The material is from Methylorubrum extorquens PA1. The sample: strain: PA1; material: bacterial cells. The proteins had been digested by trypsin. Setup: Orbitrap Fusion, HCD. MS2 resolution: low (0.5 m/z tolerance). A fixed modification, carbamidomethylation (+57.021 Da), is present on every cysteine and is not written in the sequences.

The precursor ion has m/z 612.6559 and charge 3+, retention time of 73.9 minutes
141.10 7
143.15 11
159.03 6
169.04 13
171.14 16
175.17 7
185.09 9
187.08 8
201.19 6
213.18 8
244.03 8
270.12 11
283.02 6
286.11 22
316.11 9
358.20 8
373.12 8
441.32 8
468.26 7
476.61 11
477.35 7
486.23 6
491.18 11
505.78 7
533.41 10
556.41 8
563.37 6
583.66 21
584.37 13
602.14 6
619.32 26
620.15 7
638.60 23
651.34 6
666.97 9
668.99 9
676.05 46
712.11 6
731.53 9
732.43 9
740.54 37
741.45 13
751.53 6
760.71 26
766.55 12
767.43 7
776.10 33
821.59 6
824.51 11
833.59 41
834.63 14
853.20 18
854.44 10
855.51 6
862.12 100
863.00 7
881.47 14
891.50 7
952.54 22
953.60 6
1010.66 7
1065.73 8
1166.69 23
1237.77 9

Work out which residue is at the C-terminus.
R, arginine.

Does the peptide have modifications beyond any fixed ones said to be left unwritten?
Nope.

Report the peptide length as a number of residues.
Residues: 17.

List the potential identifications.
LGDAELATLADKFTQSR
Posterior probability: 99%

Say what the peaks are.
a2: 143.15
b2: 171.14
y1: 175.17
b3: 286.11
y3-NH3: 373.12
y7++: 441.32
y8++: 476.61
b5: 486.23
y4: 491.18
y9++: 533.41
y10++: 583.66
y11++: 619.32
y5: 638.60
y12-H2O++: 666.97
y12++: 676.05
y13-H2O++: 731.53
y13++: 740.54
y6: 766.55
y6 iso1: 767.43
y14++: 776.10
y15-H2O++: 824.51
y15++: 833.59
y16-H2O++: 853.20
y16++: 862.12
y7: 881.47
y8: 952.54
y8 iso1: 953.60
y9: 1065.73
y10: 1166.69
y11: 1237.77

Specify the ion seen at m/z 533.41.
The m/z 533.41 peak is y9++, meaning the last 9 residues (LADKFTQSR), charge 2+.